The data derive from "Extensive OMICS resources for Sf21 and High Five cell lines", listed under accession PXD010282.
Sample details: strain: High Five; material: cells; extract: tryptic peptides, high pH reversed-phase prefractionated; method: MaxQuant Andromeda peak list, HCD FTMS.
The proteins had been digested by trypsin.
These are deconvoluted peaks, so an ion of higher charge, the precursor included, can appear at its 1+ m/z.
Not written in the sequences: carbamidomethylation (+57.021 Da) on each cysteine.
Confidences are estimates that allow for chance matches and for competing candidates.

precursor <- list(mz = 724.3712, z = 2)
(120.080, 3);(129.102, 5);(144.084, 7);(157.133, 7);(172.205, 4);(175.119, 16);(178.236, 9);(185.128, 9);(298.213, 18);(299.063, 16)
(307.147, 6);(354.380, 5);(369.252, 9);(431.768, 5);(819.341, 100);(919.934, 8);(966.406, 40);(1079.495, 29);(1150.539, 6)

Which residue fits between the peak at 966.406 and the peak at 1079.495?
The match is leucine or isoleucine (L/I): gap 113.089, residue mass 113.084.

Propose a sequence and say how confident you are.
1) ALLALFPQSCGDR | firm

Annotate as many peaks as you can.
120.080 = imm. F | 157.133 = a2 | 175.119 = y1 | 185.128 = b2 | 298.213 = b3 | 369.252 = b4 | 819.341 = y7 | 966.406 = y8 | 1079.495 = y9 | 1150.539 = y10

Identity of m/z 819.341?
m/z 819.341 is y7: the last 7 residues (PQSCGDR), charge 1+.

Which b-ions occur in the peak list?
b2, b3 and b4.

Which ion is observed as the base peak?
m/z 819.341 corresponds to y7, i.e. the last 7 residues (PQSCGDR), charge 1+.